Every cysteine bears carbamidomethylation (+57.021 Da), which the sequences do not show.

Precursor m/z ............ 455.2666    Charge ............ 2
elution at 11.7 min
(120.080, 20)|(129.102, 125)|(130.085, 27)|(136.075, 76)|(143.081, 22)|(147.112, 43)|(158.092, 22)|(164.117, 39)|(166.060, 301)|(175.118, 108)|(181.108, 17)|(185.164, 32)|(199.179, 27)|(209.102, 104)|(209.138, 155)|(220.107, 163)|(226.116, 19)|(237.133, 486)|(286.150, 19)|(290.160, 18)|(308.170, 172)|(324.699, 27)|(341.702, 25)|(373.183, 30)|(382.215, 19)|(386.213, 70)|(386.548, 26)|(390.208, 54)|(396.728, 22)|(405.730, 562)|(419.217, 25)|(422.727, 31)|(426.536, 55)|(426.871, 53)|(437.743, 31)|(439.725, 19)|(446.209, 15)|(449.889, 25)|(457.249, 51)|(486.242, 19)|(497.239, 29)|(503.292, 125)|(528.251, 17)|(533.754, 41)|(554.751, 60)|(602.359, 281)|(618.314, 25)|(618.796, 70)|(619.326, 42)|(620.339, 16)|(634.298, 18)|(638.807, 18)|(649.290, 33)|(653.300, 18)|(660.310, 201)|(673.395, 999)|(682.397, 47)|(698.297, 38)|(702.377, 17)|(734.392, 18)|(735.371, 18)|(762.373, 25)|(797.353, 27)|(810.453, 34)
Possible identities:
1. VHAVLSQR 99%
Modified residues: none
Chemical formula: C39H68N14O11
Theoretical neutral mass: 908.5192 Da
Mass error: -0.6 ppm
Explained intensity: 60%
Cleavages seen: 6 of 7
From protein: Elongation factor-like 1 (CELE_K10C3.5, O17944)
Organism: Caenorhabditis elegans
Neutral mass: 908.519 Da
Order not fixed by the main ion series: S6-Q7
Fragment ions:
(120.080, 20) ?|(129.102, 125) ?|(130.085, 27) ?|(136.075, 76) ?|(143.081, 22) ?|(147.112, 43) ?|(158.092, 22) y1-NH3|(164.117, 39) ?|(166.060, 301) ?|(175.118, 108) y1|(181.108, 17) internal HA-CO|(185.164, 32) ?|(199.179, 27) ?|(209.102, 104) internal HA|(209.138, 155) a2|(220.107, 163) ?|(226.116, 19) ?|(237.133, 486) b2|(286.150, 19) y2-NH3|(290.160, 18) b3-H2O|(308.170, 172) b3|(324.699, 27) ?|(341.702, 25) ?|(373.183, 30) y3-NH3|(382.215, 19) ?|(386.213, 70) ?|(386.548, 26) ?|(390.208, 54) y3|(396.728, 22) y7-H2O 2+|(405.730, 562) y7 2+|(419.217, 25) ?|(422.727, 31) ?|(426.536, 55) ?|(426.871, 53) ?|(437.743, 31) ?|(439.725, 19) ?|(446.209, 15) ?|(449.889, 25) ?|(457.249, 51) ?|(486.242, 19) ?|(497.239, 29) ?|(503.292, 125) y4|(528.251, 17) ?|(533.754, 41) ?|(554.751, 60) ?|(602.359, 281) y5|(618.314, 25) ?|(618.796, 70) ?|(619.326, 42) ?|(620.339, 16) ?|(634.298, 18) ?|(638.807, 18) ?|(649.290, 33) ?|(653.300, 18) ?|(660.310, 201) ?|(673.395, 999) y6|(682.397, 47) ?|(698.297, 38) ?|(702.377, 17) ?|(734.392, 18) ?|(735.371, 18) ?|(762.373, 25) ?|(797.353, 27) ?|(810.453, 34) y7

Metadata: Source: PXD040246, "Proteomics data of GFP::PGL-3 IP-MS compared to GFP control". The sample comes from Caenorhabditis elegans. Recorded for this sample: material: embryos; treatment: heat stress (26 °C); extract: GFP-Trap immunoprecipitation. Protease: trypsin. These are HCD spectra acquired on Orbitrap Exploris 480.